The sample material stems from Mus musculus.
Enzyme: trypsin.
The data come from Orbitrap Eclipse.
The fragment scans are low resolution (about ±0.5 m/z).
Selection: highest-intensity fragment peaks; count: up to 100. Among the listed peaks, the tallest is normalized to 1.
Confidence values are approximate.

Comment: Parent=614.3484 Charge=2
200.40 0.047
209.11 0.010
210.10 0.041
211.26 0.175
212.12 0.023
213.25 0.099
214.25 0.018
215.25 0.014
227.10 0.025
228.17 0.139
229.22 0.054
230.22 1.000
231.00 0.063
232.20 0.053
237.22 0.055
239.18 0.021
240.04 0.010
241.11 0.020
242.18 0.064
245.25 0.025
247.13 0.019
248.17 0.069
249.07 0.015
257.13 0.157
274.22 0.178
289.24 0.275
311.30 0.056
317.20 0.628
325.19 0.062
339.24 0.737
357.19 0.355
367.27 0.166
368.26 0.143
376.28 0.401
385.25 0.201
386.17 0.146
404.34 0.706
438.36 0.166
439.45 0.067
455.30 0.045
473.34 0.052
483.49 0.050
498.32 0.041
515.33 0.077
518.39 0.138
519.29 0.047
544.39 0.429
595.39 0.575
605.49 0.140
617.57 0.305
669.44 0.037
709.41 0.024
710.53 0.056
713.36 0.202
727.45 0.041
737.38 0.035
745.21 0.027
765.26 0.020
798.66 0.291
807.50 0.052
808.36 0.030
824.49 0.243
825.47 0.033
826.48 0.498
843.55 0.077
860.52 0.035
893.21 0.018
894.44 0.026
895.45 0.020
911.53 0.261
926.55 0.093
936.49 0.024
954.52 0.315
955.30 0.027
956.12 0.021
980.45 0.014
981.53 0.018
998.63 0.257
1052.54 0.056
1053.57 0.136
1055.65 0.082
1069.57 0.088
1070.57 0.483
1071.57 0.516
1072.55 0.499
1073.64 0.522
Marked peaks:
274.22 → y2
515.33 → y4
727.45 → y6
824.49 → y7
911.53 → y8
317.20 → b1
404.34 → b2
713.36 → b5
826.48 → b6
954.52 → b7
1053.57 → b8
257.13 → y2-NH3
385.25 → y3-NH3
498.32 → y4-NH3
595.39 → y5-NH3
709.41 → y6-H2O
807.50 → y7-NH3
894.44 → y8-NH3
936.49 → b7-H2O
289.24 → a1
376.28 → a2
473.34 → a3
926.55 → a7
605.49 → precursor-H2O++
808.36 → y7-NH3 13C
825.47 → y7 13C
Likeliest peptide: [+229.1629]-SSPDPLQVR (0.99)
PTMs: a TMT 6/10/11-plex tag on the N-terminus
Calculated monoisotopic mass: 1226.6822 Da
Error: +0.0 ppm
Intensity explained: 40%
Taxon: Mus musculus